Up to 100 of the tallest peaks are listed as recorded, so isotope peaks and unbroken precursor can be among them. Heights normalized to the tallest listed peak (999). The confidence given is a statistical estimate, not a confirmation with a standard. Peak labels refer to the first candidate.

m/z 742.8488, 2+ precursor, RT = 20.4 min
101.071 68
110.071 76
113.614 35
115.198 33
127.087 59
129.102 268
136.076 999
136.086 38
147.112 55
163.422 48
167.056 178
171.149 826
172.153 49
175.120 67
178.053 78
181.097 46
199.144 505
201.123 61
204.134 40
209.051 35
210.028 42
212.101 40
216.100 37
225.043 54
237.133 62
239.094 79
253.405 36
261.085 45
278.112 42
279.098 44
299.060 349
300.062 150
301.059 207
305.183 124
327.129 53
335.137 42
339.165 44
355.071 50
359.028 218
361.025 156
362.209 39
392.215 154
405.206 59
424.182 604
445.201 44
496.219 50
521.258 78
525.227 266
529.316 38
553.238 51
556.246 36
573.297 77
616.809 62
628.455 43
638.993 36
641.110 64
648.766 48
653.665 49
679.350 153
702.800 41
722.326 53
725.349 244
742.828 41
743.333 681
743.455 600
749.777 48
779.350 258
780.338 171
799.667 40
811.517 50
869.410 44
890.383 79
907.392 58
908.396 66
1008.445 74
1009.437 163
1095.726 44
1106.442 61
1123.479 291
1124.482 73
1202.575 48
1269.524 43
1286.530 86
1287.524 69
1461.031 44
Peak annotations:
* 147.112 = y1 +K
* 204.134 = y2 +G
* 305.183 = y3 +T
* 392.215 = y4 +S
* 521.258 = y5 +E
* 722.326 = y7 +SN
* 779.350 = y8 +G
* 908.396 = y9 +Q(+0.98)
* 1009.437 = y10 +T
* 1123.479 = y11 +N
* 1286.530 = y12 +Y
* 199.144 = b2 +VV
* 362.209 = b3 +Y
* 129.102 = y1-H2O
* 890.383 = y9-H2O
* 496.219 = y10-H2O++
* 1106.442 = y11-NH3
* 553.238 = y11-H2O++
* 1269.524 = y12-NH3
* 171.149 = a2
* 278.112 = internal YN
* 136.076 = immonium Y
* 172.153 = a2 M+1
* 1124.482 = y11 M+1
* 1287.524 = y12 M+1
Proposed sequence: VVYNTQ(+0.98)GSNESTGK (80%); VVYNTQGSN(+0.98)ESTGK (20%)
These differ only in where the modification sits.
Observed mass: 1483.683 Da

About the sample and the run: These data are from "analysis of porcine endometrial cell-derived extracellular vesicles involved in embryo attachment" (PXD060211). Species sampled: Sus scrofa domesticus. Experimental condition: strain: primary endometrial cells; material: extracellular vesicles from cell culture medium; medium: DMEM without fetal bovine serum. Digestion was done with trypsin. MS/MS acquired on Q Exactive.